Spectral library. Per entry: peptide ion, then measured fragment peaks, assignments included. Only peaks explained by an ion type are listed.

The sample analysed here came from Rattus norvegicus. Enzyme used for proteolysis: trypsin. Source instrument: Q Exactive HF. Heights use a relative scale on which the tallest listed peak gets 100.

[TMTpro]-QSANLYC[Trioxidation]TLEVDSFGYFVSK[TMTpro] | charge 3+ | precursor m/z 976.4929
120.0808 23 Imm-F
136.0758 23 Imm-Y
197.1283 3 int. TL-H2O
203.0664 3 int. DS
207.1128 4 int. SF-CO
215.1391 4 int. TL
235.1077 3 int. SF
243.1339 8 int. LE
292.1294 4 int. SFG
305.2147 9 tag ion
366.1325 4 int. C[Trioxidation]TL
368.1606 6 int. FGY
398.1021 3 int. YC[Trioxidation]T-H2O
407.1563 5 int. DSFG
416.1118 3 int. YC[Trioxidation]T
433.2731 38 b(1)
451.3201 48 y(1)
495.1756 6 int. C[Trioxidation]TLE
520.3057 14 b(2)
529.1961 2 int. LYC[Trioxidation]T
538.3522 100 y(2)
573.3334 3 b(3)-H2O
591.3423 31 b(3)
637.4208 54 y(3)
705.3856 40 b(4)
784.4890 58 y(4)
790.4750 5 a(5)
818.4693 87 b(5)
947.5524 18 y(5)
953.5363 6 a(6)
964.5066 8 b(6)-NH3
981.5329 87 b(6)
1004.5740 45 y(6)
1132.5250 9 b(7)
1205.5798 3 a(8)
1215.5623 25 b(8)-H2O
1233.5747 18 b(8)
1238.6768 6 y(8)
1328.6486 22 b(9)-H2O
1346.6584 7 b(9)
1353.7034 11 y(9)
1452.7758 4 y(10)
1457.6884 2 b(10)-H2O
1475.7025 11 b(10)
Reliability: highly likely, 90%

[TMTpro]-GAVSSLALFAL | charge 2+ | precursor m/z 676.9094
120.0806 29 Imm-F
185.1282 2 y(2)-H2O
191.1177 7 int. FA-CO
203.1387 6 y(2)
219.1125 9 int. FA
233.1646 4 int. LF-CO
261.1595 4 int. LF
332.1966 3 y(3)-H2O
350.2071 2 y(3)
359.1916 1 int. SSLA
433.2725 6 b(2)
504.3464 1 a(3)
532.3408 14 b(3)
601.3622 6 b(4)-H2O
619.3732 8 b(4)
688.3943 57 b(5)-H2O
706.4048 51 b(5)
791.4939 6 a(6)
801.4780 57 b(6)-H2O
819.4885 46 b(6)
862.5306 3 a(7)
872.5151 3 b(7)-H2O
890.5253 100 b(7)
975.6151 3 a(8)
1003.6099 20 b(8)
Reliability: almost certain, 99%

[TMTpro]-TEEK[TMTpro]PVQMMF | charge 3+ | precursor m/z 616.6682
120.0807 9 Imm-F
166.0862 5 y(1)
169.1335 9 int. PV-CO
197.1284 6 int. PV
235.0933 3 int. MM-CO
260.1063 2 int. QM
263.0884 2 int. MM
297.1267 5 y(2)
305.2144 6 tag ion
325.1870 12 int. PVQ
406.2624 2 b(1)
456.2275 1 int. PVQM
535.3040 4 b(2)
636.3524 1 a(3)
664.3470 7 b(3)
1068.6547 14 a(4)
1078.6384 8 b(4)-H2O
1096.6492 100 b(4)
1193.7018 5 b(5)
1264.7760 13 a(6)
1292.7708 30 b(6)
1392.8334 11 a(7)
1420.8292 46 b(7)
1523.8734 3 a(8)
1551.8691 8 b(8)
Reliability: almost certain, 99%